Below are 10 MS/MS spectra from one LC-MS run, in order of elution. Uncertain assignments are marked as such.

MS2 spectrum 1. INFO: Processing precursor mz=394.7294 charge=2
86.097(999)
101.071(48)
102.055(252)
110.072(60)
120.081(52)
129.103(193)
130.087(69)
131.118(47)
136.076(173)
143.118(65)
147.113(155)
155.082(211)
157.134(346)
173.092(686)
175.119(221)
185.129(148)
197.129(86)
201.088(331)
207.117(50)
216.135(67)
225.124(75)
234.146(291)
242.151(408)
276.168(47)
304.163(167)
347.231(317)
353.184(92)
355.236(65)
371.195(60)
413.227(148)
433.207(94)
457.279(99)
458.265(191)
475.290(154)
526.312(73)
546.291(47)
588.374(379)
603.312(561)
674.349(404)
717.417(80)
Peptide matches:
- AEIQLSK [0.98]
Modified residues: none
Taxon: Mus musculus
Observed mass: 787.444 Da
Peak annotations:
Imm-L/I: 86.097
a2+: 173.092
y5+: 588.374
b2+: 201.088
y3+: 347.231
y2+: 234.146
Imm-E: 102.055
y1-H2O+: 129.103
y4-NH3+: 458.265
y1+: 147.113
y4+: 475.290
y4-H2O+: 457.279
internal EIQ-H2O: 353.184
y6+: 717.417
y1-NH3+: 130.087
y2-H2O+: 216.135
internal EIQ: 371.195
Imm-Q: 101.071
Likely also present: LAGIEER (2+), giving y1+ 175.119, b2+ 185.129, b3+ 242.151, y2+ 304.163, b4+ 355.236, y3+ 433.207, y4+ 546.291, y5+ 603.312, y6+ 674.349

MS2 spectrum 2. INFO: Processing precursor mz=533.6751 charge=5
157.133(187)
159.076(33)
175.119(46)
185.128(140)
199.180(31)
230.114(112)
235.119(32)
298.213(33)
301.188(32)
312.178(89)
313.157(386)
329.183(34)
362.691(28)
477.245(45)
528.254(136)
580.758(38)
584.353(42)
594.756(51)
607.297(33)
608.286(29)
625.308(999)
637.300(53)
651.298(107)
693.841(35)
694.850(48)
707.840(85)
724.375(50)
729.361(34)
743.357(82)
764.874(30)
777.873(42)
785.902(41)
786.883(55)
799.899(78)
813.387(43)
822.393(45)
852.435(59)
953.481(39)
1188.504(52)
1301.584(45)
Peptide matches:
- ALIPHC[+58.0055]SEGKDLYILTGAVPSEHR [0.90]
Taxon: Mus musculus
Observed mass: 2663.339 Da
Peak annotations:
y5+: 625.308
y5++: 313.157
a2+: 157.133
b2+: 185.128
y4+: 528.254
internal TGA: 230.114
y2+: 312.178
b13++: 743.357
b14++: 799.899
y8+: 852.435
y6+: 724.375
y1+: 175.119
y9++: 477.245
y9+: 953.481
internal TGAV: 329.183
y5-H2O+: 607.297
internal TG: 159.076
b3+: 298.213
internal PH: 235.119
y5-NH3+: 608.286
y6++: 362.691

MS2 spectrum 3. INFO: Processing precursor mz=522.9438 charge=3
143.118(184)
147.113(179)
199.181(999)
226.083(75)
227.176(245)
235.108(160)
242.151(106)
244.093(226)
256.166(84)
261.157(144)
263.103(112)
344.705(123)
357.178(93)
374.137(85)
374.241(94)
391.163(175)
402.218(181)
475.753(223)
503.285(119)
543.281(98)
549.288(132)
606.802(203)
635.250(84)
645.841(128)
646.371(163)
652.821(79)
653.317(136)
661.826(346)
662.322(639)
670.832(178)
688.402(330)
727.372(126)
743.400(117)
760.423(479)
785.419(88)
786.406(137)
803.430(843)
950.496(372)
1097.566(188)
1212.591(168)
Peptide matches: no reliable match
Observed mass: 1565.810 Da

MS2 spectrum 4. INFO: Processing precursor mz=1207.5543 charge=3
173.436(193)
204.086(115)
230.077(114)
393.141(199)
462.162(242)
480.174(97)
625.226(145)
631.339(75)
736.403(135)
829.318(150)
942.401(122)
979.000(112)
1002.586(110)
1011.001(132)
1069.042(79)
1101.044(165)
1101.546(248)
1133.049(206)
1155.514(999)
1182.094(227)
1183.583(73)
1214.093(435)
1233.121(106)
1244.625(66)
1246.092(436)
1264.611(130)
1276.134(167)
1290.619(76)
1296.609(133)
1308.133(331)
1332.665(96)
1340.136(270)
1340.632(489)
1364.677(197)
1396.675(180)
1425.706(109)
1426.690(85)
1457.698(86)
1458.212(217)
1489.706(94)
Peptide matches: not identified
Observed mass: 3619.641 Da

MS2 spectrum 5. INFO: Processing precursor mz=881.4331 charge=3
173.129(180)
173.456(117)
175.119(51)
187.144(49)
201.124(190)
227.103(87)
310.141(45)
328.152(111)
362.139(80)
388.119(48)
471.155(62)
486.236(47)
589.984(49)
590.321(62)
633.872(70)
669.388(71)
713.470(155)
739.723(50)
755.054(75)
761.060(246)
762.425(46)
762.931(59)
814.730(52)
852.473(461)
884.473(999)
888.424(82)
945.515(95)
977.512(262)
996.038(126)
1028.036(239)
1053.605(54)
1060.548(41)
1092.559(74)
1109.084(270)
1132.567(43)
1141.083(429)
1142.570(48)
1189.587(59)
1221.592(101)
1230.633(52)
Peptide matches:
- SLC[+58.0055]PETWPM[+15.9949]WAGRPQDGVAVLVR [0.90]
Taxon: Mus musculus
Observed mass: 2641.277 Da
Peak annotations:
y16++: 884.473
y16-CH4SO++: 852.473
y20++: 1141.083
y20-CH4SO++: 1109.084
y17++: 977.512
y20+++: 761.060
y18++: 1028.036
b2+: 201.124
a2+: 173.129
y7+: 713.470
y18-CH4SO++: 996.038
internal PET: 328.152
y21++: 1221.592
y17-CH4SO++: 945.515
internal PE: 227.103
b3+: 362.139
y19++: 1092.559
y13++: 669.388
y12++: 633.872
y21-CH4SO++: 1189.587
y14++ iso1: 762.931
y10+: 1053.605
y21+++: 814.730
y1+: 175.119
internal C[+58.0055]PE: 388.119
y14++: 762.425
internal PET-H2O: 310.141
y20-NH3++: 1132.567
y19-CH4SO++: 1060.548

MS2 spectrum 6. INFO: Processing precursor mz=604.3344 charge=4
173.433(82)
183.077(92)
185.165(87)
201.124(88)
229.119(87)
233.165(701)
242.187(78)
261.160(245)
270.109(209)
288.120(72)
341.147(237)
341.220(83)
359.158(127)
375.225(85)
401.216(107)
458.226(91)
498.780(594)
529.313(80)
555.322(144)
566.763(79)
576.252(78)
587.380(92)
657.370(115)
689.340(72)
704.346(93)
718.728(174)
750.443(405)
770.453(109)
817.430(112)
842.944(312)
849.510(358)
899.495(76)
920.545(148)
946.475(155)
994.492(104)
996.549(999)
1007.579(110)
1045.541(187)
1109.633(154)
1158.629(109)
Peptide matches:
- FLEVIKPFC[+58.0055]AVLPEIQKPER [0.90]
Taxon: Mus musculus
Observed mass: 2413.308 Da
Peak annotations:
y8+: 996.549
a2+: 233.165
y8++: 498.780
y14++: 842.944
b2+: 261.160
y18+++: 718.728
y9+: 1109.633
y9++: 555.322
y5+: 657.370
y6+: 770.453
y3+: 401.216
internal EV-CO: 201.124
internal EV: 229.119
y4+: 529.313
internal PFC[+58.0055]AV: 576.252
internal IK: 242.187
y7+: 899.495
internal PFC[+58.0055]AVL: 689.340

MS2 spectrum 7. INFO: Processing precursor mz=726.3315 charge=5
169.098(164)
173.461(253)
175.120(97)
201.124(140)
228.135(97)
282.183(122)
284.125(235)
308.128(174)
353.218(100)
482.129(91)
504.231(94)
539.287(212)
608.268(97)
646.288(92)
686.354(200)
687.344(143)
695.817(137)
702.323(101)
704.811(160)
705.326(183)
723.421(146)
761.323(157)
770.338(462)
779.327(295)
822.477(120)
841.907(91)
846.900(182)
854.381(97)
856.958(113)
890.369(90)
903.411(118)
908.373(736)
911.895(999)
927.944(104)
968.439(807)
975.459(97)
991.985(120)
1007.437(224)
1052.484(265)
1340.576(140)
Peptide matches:
- KAHC[+58.0055]LSEVEHDTMPADLPAIAADFVEDQEVC[+58.0055]K [0.90]
Taxon: Mus musculus
Observed mass: 3626.621 Da
Peak annotations:
b16++: 911.895
b17++: 968.439
y7+: 908.373
b13++: 770.338
y6+: 779.327
b19++: 1052.484
internal PAD: 284.125
y8+: 1007.437
internal PAIAAD: 539.287
y15++: 846.900
y2+: 308.128
internal PA: 169.098
b12++: 704.811
y6-H2O+: 761.323
internal LS: 201.124
y11+: 1340.576
b12-H2O++: 695.817
internal LPA: 282.183
internal PAIA: 353.218
b16+++: 608.268
b15++: 854.381
y8++: 504.231
y5-H2O+: 646.288
y7-H2O+: 890.369

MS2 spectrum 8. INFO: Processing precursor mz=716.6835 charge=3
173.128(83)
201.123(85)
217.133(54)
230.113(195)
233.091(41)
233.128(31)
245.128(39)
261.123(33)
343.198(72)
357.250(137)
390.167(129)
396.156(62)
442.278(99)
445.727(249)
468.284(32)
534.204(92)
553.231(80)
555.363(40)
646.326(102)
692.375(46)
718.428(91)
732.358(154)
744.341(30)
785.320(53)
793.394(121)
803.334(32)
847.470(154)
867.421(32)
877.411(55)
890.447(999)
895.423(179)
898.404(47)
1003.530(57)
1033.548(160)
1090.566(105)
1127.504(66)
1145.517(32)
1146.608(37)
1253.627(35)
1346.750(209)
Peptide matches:
- TQLPYEYYSLPFC[+58.0055]QPIK [0.90]
Taxon: Mus musculus
Observed mass: 2147.029 Da
Peak annotations:
y7+: 890.447
y7++: 445.727
b2+: 230.113
b7+: 895.423
b6+: 732.358
y3+: 357.250
internal PYE: 390.167
y6+: 793.394
y9+: 1090.566
y5+: 646.326
internal PFC[+58.0055]Q: 534.204
internal SL: 201.123
internal SL-CO: 173.128
internal PYEY: 553.231
b3+: 343.198
b9-H2O+: 1127.504
y8+: 1003.530
b7-H2O+: 877.411
internal PF-CO: 217.133
internal PF: 245.128
y10+: 1253.627
internal PY: 261.123
a7+: 867.421
b9+: 1145.517
y4-NH3+: 468.284
internal PYEYYS: 803.334
internal PY-CO: 233.128
internal PFC[+58.0055]QPI: 744.341

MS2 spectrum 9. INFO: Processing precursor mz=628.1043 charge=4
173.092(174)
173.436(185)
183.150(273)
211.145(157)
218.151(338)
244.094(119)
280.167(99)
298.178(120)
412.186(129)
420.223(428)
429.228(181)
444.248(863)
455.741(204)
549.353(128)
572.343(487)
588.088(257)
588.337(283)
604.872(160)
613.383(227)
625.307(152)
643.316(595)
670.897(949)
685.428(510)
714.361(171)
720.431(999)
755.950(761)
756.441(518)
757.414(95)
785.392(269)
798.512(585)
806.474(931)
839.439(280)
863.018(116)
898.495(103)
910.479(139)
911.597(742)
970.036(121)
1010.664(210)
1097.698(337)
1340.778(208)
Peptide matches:
- AAPLSLC[+58.0055]ALTAVDQSVLLLKPEAK [0.90]
Taxon: Mus musculus
Observed mass: 2508.388 Da
Peak annotations:
y13++: 720.431
y12++: 670.897
y15++: 806.474
y4+: 444.248
y14++: 755.950
y8+: 911.597
internal PLSLC[+58.0055]A: 643.316
y7+: 798.512
y14++ iso1: 756.441
y6+: 685.428
y5+: 572.343
y2+: 218.151
y10+: 1097.698
internal PL-CO: 183.150
b8+: 785.392
y11++: 613.383
y9+: 1010.664
y12+: 1340.778
internal TA: 173.092
y11-NH3++: 604.872
internal PL: 211.145
y10++: 549.353
y18-H2O++: 970.036
internal PLS: 298.178
internal DQ: 244.094
y16++: 863.018
internal PLS-H2O: 280.167

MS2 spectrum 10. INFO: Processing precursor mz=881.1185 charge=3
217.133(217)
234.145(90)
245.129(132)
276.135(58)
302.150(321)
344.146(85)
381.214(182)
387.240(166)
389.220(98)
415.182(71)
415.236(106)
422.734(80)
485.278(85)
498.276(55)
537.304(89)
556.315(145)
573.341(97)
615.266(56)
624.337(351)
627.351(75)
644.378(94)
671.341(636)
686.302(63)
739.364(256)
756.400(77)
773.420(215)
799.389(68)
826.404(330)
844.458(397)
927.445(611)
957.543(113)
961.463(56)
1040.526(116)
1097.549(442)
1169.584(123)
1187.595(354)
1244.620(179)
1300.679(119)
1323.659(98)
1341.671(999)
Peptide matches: no confident match
Observed mass: 2640.334 Da

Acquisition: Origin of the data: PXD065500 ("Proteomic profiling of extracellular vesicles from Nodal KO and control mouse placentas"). Sample source (organism): Mus musculus. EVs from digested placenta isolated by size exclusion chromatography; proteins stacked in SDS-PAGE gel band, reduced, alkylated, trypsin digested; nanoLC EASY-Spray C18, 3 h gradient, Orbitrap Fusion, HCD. Conditions of this sample: material: placental extracellular vesicles; time: embryonic day 10.5; extract: size exclusion chromatography EVs, gel band. Cleaved with trypsin. Instrument: Orbitrap Fusion.